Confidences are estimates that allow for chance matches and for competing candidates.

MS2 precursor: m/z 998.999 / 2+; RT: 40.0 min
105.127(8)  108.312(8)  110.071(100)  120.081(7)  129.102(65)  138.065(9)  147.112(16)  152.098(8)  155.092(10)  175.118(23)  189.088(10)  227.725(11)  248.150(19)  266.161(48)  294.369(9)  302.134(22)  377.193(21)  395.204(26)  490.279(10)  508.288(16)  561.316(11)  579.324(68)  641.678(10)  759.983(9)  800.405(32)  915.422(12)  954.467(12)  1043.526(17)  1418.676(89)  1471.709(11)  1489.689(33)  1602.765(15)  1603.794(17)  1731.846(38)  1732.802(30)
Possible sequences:
* HKELAPYDKDWYYIR (confidence 0.99)
PTMs: none; Formula: C95H133N23O25; Calculated mass: 1995.9843 Da; Intensity explained: 71%; Backbone bonds with an ion: 8 of 14; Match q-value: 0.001; Residues whose order the peaks leave open: H1-K2, P6-D8, W11-I14
Peaks accounted for:
y1	175.118
y5	800.405
y6	915.422
y7	1043.526
y10	1418.676
y11	1489.689
y12	1602.765
y13	1731.846
b2	266.161
b3	395.204
b4	508.288
b5	579.324
b8	954.467
y11-H2O	1471.709
b2-H2O	248.150
b3-H2O	377.193
b4-H2O	490.279
b5-H2O	561.316
imm. H	110.071

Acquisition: Recorded for this sample: organism: Halichondria panicea; material: dissociated sponge cells. Peptides were generated by digestion with trypsin. Instrument: Q Exactive Plus; fragmentation: HCD.